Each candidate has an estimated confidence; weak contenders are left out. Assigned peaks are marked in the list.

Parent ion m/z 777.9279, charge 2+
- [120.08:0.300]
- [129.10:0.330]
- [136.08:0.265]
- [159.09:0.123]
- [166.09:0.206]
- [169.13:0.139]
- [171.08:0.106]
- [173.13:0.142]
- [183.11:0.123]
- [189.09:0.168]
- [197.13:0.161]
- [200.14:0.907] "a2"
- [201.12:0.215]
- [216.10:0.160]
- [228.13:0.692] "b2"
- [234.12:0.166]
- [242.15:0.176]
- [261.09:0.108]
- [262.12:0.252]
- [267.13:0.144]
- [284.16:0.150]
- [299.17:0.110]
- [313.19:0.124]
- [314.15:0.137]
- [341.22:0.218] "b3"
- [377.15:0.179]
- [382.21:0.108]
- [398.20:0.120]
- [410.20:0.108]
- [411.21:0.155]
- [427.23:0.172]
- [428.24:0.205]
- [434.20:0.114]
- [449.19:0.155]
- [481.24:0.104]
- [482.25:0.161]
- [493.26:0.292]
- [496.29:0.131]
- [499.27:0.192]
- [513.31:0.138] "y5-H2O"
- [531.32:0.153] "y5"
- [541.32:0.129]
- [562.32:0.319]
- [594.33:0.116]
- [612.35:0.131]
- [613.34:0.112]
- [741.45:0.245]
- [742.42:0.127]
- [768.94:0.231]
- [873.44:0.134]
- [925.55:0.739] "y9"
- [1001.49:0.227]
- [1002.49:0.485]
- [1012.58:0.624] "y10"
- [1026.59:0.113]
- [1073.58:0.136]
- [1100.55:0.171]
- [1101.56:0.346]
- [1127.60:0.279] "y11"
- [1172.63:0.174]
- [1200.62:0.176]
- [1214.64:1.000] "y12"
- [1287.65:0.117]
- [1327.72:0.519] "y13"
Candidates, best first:
#1 NIISDSPSPIAARTL, probability 0.99
Mods: none | Formula: C67H115N19O23 | Calculated mass: 1553.8413 Da | Precursor error: -0.0 ppm | Matched intensity: 36% | Neutral mass: 1553.841 Da | Residues whose order the peaks leave open: N1-I2, P7-I10, A11-L15

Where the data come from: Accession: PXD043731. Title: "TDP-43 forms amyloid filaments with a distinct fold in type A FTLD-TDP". Species: Homo sapiens. Proteins were digested with chymotrypsin. The peptide ions were fragmented by HCD; the mass spectrometer was Orbitrap Eclipse.